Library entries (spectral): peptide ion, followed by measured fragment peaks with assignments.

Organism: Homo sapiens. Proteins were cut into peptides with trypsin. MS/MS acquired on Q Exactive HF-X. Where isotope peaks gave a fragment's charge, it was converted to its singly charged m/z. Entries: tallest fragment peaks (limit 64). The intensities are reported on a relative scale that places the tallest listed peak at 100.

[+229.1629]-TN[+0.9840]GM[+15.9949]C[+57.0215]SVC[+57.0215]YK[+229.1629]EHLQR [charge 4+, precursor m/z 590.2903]
1362.719 ... 100 <y8>
503.268 ... 94 <b3>
230.171 ... 68 <intact tag>
1770.128 ... 49
1461.788 ... 45 <y9>
446.246 ... 38 <b2>
650.303 ... 37 <b4>
133.043 ... 35 <C(cam) immonium>
1548.819 ... 32 <y10>
175.119 ... 32 <y1>
1202.688 ... 28 <y7>
1613.002 ... 26
110.072 ... 22 <H immonium>
553.322 ... 20 <y4>
302.172 ... 20
1207.604 ... 19
558.839 ... 18
1770.018 ... 17
558.310 ... 17
586.306 ... 15 <b4-CH4SO>
1709.856 ... 14
376.277 ... 13
331.219 ... 13 <b1>
1039.625 ... 13 <y6>
416.263 ... 12 <y3>
2358.367 ... 12
719.325 ... 12
288.204 ... 11
214.717 ... 9
2203.247 ... 8
655.327 ... 8
173.150 ... 8
2359.487 ... 7
136.076 ... 7 <Y immonium>
156.124 ... 7
724.349 ... 6
155.126 ... 6
2072.185 ... 6
1614.896 ... 6
157.061 ... 6
2793.692 ... 6
667.330 ... 6
158.136 ... 5
176.160 ... 5
919.469 ... 5
120.081 ... 5
1393.702 ... 5
112.087 ... 5 <R-NH3 immonium>
1306.674 ... 5
248.182 ... 5
585.322 ... 5
2203.386 ... 5
158.093 ... 5 <y1-NH3>
540.299 ... 4
159.113 ... 4
788.348 ... 4
810.407 ... 4 <internal-C[+57.0215]YK[+229.1629]E>
742.361 ... 4
359.675 ... 4
673.852 ... 4
477.325 ... 4
1599.836 ... 4
557.357 ... 4
286.152 ... 4 <y2-NH3>
Est. probability: 99%

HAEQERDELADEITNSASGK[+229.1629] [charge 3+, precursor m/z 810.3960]
1294.569 ... 100 <b11>
1423.613 ... 82 <b12>
520.331 ... 65 <y3>
110.072 ... 64 <H immonium>
209.104 ... 42 <b2>
591.368 ... 38 <y4>
433.299 ... 33 <y2>
678.401 ... 32 <y5>
230.171 ... 27 <intact tag>
169.098 ... 27
995.420 ... 26 <b8>
893.492 ... 25 <y7>
792.444 ... 22 <y6>
1108.505 ... 21 <b9>
240.135 ... 20
181.109 ... 20 <a2>
342.131 ... 18
1179.542 ... 16 <b10>
141.103 ... 13
376.277 ... 13 <y1>
1086.472 ... 12
1157.511 ... 12
3349.155 ... 12
866.377 ... 11 <b7>
320.136 ... 10 <b3-H2O>
102.055 ... 8 <E immonium>
1276.558 ... 8 <b11-H2O>
637.344 ... 8
876.465 ... 7 <y7-NH3>
3504.273 ... 7
1619.733 ... 7 <b14-H2O>
698.814 ... 7
272.173 ... 7
698.314 ... 7
216.098 ... 7 <internal-TN>
1286.552 ... 7
1080.510 ... 6 <a9>
967.426 ... 6 <a8>
1405.599 ... 6 <b12-H2O>
213.088 ... 6
775.417 ... 6 <y6-NH3>
1536.698 ... 6 <b13>
413.168 ... 6
3407.226 ... 6
311.172 ... 6
1215.517 ... 6
245.078 ... 5 <internal-DE>
660.391 ... 5 <y5-H2O>
1509.706 ... 5 <a13 iso1>
241.083 ... 5
1151.548 ... 5 <a10>
338.147 ... 4 <b3>
195.077 ... 4
175.120 ... 4
285.120 ... 4 <internal-TNS-H2O>
2222.088 ... 4
1395.616 ... 4 <a12>
2292.126 ... 4 <y19>
1508.700 ... 4 <a13>
202.083 ... 4 <internal-NS>
303.131 ... 3 <internal-TNS>
215.140 ... 3 <internal-IT>
316.115 ... 3 <internal-ADE>
2275.099 ... 3 <y19-NH3>
Est. probability: 99%